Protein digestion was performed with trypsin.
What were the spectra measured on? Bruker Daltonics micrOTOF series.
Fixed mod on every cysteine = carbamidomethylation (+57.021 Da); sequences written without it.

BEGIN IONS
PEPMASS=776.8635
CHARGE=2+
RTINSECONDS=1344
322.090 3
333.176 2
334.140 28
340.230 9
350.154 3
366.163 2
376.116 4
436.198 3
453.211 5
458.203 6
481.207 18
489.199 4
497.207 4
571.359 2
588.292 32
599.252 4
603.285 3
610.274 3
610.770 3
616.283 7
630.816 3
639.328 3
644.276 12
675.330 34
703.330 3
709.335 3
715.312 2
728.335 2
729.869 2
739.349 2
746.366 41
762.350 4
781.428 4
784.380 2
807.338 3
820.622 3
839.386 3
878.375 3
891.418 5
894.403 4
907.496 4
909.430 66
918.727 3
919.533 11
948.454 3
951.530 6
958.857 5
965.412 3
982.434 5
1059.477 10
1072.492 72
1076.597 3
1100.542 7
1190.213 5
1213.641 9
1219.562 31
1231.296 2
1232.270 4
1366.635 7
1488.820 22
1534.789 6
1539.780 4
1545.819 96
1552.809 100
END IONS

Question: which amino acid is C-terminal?
Lysine [K].

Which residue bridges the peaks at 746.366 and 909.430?
Difference 163.064, in line with tyrosine (Y) (residue mass 163.063).

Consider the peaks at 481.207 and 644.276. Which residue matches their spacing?
The difference is 163.069, which corresponds to tyrosine (Y), residue mass 163.063.

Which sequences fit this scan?
  DAFFYYASPQESK (90%)

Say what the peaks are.
334.140 is b3+, 453.211 is a4+, 481.207 is b4+, 588.292 is y5+, 610.274 is y10++, 644.276 is b5+, 675.330 is y6+, 746.366 is y7+, 807.338 is b6+, 878.375 is b7+, 891.418 is y8-H2O+, 909.430 is y8+, 965.412 is b8+, 1072.492 is y9+, 1219.562 is y10+, 1366.635 is y11+

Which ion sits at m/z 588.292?
m/z 588.292 is due to y5+, that is, the last 5 residues (PQESK), charge 1+.

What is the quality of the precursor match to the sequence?
With a calculated m/z of 776.8514, the error comes to +15.6 ppm.

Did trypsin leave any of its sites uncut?
No missed sites.

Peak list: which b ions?
b3, b4, b5, b6, b7 and b8.